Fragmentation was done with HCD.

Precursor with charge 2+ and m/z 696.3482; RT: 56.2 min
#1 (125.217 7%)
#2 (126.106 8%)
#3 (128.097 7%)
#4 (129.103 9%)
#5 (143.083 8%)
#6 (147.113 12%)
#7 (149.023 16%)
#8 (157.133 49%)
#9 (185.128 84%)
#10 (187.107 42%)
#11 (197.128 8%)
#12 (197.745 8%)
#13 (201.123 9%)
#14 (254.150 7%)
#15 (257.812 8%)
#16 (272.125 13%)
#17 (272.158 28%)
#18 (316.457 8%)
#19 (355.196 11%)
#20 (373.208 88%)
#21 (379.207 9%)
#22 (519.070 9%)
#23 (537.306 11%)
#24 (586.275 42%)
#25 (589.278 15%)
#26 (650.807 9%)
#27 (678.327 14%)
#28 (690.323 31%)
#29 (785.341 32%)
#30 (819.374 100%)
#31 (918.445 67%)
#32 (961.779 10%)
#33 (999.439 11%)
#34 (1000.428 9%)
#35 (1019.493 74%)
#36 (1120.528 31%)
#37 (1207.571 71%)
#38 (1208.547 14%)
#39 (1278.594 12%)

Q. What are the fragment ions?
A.
147.113,y1+ +K
589.278,y5+
690.323,y6+ +T
819.374,y7+ +E
918.445,y8+ +V
1120.528,y10+ +TT
1207.571,y11+ +S
1278.594,y12+ +A
185.128,b2+ +IA
272.158,b3+ +S
373.208,b4+ +T
1019.493,b10+
129.103,y1-H2O+
254.150,b3-H2O+
355.196,b4-H2O+
157.133,a2+
201.123,int. TV

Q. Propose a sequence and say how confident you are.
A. IASTTVETTDPEK
ID confidence: almost certain

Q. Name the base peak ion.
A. The peak at m/z 819.374 is the ion y7+, which here means the last 7 residues (ETTDPEK), charge 1+.

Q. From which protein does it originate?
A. Rab GDP dissociation inhibitor alpha (GDI1, P31150), residues 352 to 364.

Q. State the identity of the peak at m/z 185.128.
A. Identity of m/z 185.128: b2+ - the first 2 residues (IA), charge 1+.

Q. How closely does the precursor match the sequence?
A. Theoretical m/z 696.3487; mass error -0.7 ppm.